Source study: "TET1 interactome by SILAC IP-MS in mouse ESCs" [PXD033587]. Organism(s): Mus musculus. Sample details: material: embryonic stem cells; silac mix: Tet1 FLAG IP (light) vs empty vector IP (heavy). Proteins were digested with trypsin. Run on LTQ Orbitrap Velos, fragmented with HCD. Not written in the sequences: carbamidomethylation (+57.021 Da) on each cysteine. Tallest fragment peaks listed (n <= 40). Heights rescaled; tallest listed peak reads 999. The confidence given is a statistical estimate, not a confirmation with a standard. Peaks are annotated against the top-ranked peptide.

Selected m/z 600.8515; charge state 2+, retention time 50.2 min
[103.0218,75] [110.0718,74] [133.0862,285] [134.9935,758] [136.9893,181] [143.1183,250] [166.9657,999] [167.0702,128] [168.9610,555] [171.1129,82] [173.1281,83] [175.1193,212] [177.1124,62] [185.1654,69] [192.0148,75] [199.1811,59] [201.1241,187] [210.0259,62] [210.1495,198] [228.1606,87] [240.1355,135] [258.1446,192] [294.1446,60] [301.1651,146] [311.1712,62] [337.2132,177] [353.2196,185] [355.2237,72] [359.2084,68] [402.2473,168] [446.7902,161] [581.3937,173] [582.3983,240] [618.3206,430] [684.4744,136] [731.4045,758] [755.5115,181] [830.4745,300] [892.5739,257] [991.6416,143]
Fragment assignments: [(175.1193, "y_1"), (402.2473, "y_4"), (618.3206, "y_6"), (731.4045, "y_7"), (830.4745, "y_8"), (171.1129, "b_2"), (258.1446, "b_3"), (240.1355, "b_3-H2O"), (353.2196, "b_4-H2O"), (143.1183, "a_2")]
Leading candidate: GLSLVLSEGGLR (prob. 99%)
Molecular formula: C52H93N15O17; Calculated monoisotopic mass: 1199.6874 Da; Mass error: +0.9 ppm; Bonds covered: 7 of 11; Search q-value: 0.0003; Measured neutral mass: 1199.688 Da; Residues whose order the peaks leave open: G1-L2, S7-E8, G9-L11